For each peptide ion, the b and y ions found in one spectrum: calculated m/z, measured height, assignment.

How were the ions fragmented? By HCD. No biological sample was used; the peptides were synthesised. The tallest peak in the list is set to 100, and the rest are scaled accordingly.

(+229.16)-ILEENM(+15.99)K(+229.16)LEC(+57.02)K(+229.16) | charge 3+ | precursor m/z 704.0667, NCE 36
343.254 100.0 <b1+>
376.276 31.5 <y1+>
456.338 42.7 <b2+>
536.306 65.2 <y2+>
568.349 31.5 <y5++>
585.381 48.3 <b3+>
641.867 4.5 <y6++>
665.349 48.3 <y3+>
666.883 42.7 <b7++>
698.888 5.6 <y7++>
714.424 39.3 <b4+>
723.426 7.9 <b8++>
763.410 5.6 <y8++>
778.433 47.2 <y4+>
787.947 9.0 <b9++>
827.931 10.1 <y9++>
828.466 31.5 <b5+>
867.962 7.9 <b10++>
884.473 21.4 <y10++>
975.502 3.4 <b6+>
1135.691 7.9 <y5+>
1282.726 2.2 <y6+>
1332.760 4.5 <b7+>

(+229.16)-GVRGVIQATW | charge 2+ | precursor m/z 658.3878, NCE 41
205.097 65.2 <y1+>
287.192 10.1 <b1+>
306.145 30.4 <y2+>
349.729 20.3 <b5++>
386.260 13.0 <b2+>
406.271 23.2 <b6++>
470.301 100.0 <b7++>
505.819 29.0 <b8++>
542.361 36.2 <b3+>
556.343 7.2 <b9++>
599.383 7.2 <b4+>
698.451 20.3 <b5+>
811.535 37.7 <b6+>
939.594 44.9 <b7+>
1010.631 7.2 <b8+>

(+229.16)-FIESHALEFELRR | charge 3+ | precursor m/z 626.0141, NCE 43
175.119 73.0 <y1+>
222.656 4.0 <y3++>
331.220 2.0 <y2+>
360.711 4.0 <y5++>
377.239 67.0 <b1+>
422.232 17.0 <b5++>
444.304 4.0 <y3+>
457.750 6.0 <b6++>
481.775 2.0 <y7++>
490.323 50.0 <b2+>
514.292 3.0 <b7++>
573.347 2.0 <y4+>
578.814 1.0 <b8++>
585.823 1.0 <y9++>
619.365 100.0 <b3+>
706.397 84.0 <b4+>
720.415 4.0 <y5+>
843.456 6.0 <b5+>
849.458 3.0 <y6+>
914.493 3.0 <b6+>
962.542 3.0 <y7+>
1033.579 3.0 <y8+>

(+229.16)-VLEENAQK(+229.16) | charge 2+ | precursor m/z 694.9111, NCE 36
329.239 66.7 <b1+>
376.276 66.7 <y1+>
442.323 41.7 <b2+>
571.365 23.3 <b3+>
689.414 23.3 <y4+>
700.408 41.7 <b4+>
814.451 25.0 <b5+>
818.457 36.7 <y5+>
885.488 20.0 <b6+>
947.500 50.0 <y6+>
1013.547 23.3 <b7+>
1060.584 100.0 <y7+>

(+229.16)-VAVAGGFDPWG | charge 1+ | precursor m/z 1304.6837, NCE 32
262.119 2.0 <y2+>
329.239 14.0 <b1+>
359.171 10.0 <y3+>
400.276 27.0 <b2+>
474.198 2.0 <y4+>
499.344 35.0 <b3+>
570.381 25.0 <b4+>
627.403 12.0 <b5+>
684.424 18.0 <b6+>
806.347 1.0 <y8+>
831.493 14.0 <b7+>
946.520 100.0 <b8+>
1043.572 2.0 <b9+>
1229.652 3.0 <b10+>